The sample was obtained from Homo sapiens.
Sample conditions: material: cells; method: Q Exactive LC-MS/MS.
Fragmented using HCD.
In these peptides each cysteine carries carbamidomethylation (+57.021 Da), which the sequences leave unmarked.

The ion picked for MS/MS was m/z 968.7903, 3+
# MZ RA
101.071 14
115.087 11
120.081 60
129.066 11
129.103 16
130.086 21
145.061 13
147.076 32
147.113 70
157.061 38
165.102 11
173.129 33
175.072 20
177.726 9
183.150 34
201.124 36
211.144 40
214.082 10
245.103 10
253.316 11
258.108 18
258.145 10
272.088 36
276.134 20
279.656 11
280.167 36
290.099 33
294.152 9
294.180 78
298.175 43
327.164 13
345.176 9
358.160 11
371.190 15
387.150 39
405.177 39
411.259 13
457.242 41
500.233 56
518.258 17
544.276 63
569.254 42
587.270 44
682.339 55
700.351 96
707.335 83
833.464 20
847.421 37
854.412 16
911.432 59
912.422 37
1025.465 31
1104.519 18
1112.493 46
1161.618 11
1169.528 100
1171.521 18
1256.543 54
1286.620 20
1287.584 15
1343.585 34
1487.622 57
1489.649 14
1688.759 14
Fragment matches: y1 +K = 147.11, y2 +F = 294.18, y3 +Y = 457.24, y4 +S = 544.28, y5 +Y = 707.34, y6 +F = 854.41, y7 +G = 911.43, y8 +N = 1025.47, y9 +S = 1112.49, y10 +G = 1169.53, y11 +S = 1256.54, y12 +S = 1343.59, y14 +GS = 1487.62, b2 +SS = 175.07, b3 +D = 290.10, b4 +P = 387.15, b5 +L = 500.23, b6 +S = 587.27, b7 +L = 700.35, b8 +F = 847.42, b10 +QE = 1104.52, y1-H2O = 129.10, y1-NH3 = 130.09, b2-H2O = 157.06, b3-H2O = 272.09, b6-H2O = 569.25, b7-H2O = 682.34, b12-H2O = 1286.62, a2 = 147.08, internal GS = 145.06, internal LS-CO = 173.13, internal PL-CO = 183.15, internal LS = 201.12, internal PL = 211.14, internal QE = 258.11, internal SLG = 258.15, internal FQ = 276.13, internal PLS-H2O = 280.17, internal PLS = 298.18, internal SLGS = 345.18, internal QEL = 371.19, internal FQE = 405.18, internal PLSL = 411.26, internal LFQE = 518.26, imm(Q) = 101.07, imm(F) = 120.08
Best candidate: SSDPLSLFQELSLGSSSGSNGFYSYFK (confident, 99%)
Formula: C131H190N30O45
Explained intensity: 88%
Bond coverage: 21 of 26
Protein match: Probable helicase with zinc finger domain (HELZ, P42694)
Location: 1916-1942
Protein's organism: Homo sapiens
Measured neutral mass: 2903.349 Da
Order not shown by the fragments: Q9-E10, L11-L13, G14-S15